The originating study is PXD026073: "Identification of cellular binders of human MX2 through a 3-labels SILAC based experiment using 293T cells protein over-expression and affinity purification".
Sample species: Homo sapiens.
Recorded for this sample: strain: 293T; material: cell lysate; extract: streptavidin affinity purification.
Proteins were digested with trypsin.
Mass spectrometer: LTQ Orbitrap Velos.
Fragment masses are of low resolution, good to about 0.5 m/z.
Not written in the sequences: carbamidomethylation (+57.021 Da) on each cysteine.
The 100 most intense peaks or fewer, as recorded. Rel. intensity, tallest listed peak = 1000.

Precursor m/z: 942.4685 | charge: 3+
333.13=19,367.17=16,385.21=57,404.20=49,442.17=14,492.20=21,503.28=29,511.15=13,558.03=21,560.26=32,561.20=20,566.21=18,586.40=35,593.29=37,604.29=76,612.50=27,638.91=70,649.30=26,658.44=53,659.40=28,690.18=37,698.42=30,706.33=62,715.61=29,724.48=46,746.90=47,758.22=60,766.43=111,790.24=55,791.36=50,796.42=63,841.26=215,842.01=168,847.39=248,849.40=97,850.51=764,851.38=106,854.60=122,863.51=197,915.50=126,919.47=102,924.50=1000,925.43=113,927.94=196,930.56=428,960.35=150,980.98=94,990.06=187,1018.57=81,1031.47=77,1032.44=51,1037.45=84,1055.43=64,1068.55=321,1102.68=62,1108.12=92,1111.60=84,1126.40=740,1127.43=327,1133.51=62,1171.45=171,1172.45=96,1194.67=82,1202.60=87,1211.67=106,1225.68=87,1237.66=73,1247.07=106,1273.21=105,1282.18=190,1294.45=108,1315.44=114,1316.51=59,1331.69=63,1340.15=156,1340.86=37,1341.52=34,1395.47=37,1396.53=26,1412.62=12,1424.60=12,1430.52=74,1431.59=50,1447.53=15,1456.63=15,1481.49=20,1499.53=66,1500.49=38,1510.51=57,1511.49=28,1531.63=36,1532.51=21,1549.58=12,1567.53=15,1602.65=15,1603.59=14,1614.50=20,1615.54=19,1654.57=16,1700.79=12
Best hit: YVLTGRYDSAPATDGSGT[Dehydrated]ALGWTVAWK (favoured) / YVLTGRYDSAPATD[Dehydrated]GSGTALGWTVAWK (outside chance)
Fragment matches (best match): [(404.20, "y3"), (503.28, "y4"), (604.29, "y5"), (649.30, "y13-H2O^2"), (658.44, "y13^2"), (690.18, "b6"), (698.42, "b13^2"), (715.61, "y14^2"), (766.43, "y15^2"), (790.24, "y6"), (841.26, "y17-H2O^2"), (847.39, "y7"), (850.51, "y17^2"), (924.50, "b19-H2O^2"), (960.35, "y8"), (980.98, "b20-H2O^2"), (990.06, "b20^2"), (1018.57, "b21^2"), (1031.47, "y9"), (1032.44, "y9+i"), (1037.45, "b9-H2O"), (1055.43, "b9"), (1068.55, "y21^2"), (1111.60, "b22^2"), (1126.40, "b10"), (1127.43, "b10+i"), (1171.45, "y11"), (1172.45, "y11+i"), (1202.60, "b24-H2O^2"), (1211.67, "b24^2"), (1225.68, "y24^2"), (1247.07, "b25^2"), (1273.21, "y25-H2O^2"), (1282.18, "y25^2"), (1294.45, "b12"), (1315.44, "y13"), (1316.51, "y13+i"), (1340.15, "b26^2"), (1395.47, "b13"), (1396.53, "b13+i"), (1430.52, "y14"), (1431.59, "y14+i"), (1510.51, "b14"), (1511.49, "b14+i"), (1531.63, "y15"), (1532.51, "y15+i"), (1567.53, "b15"), (1602.65, "y16"), (1603.59, "y16+i"), (1654.57, "b16")]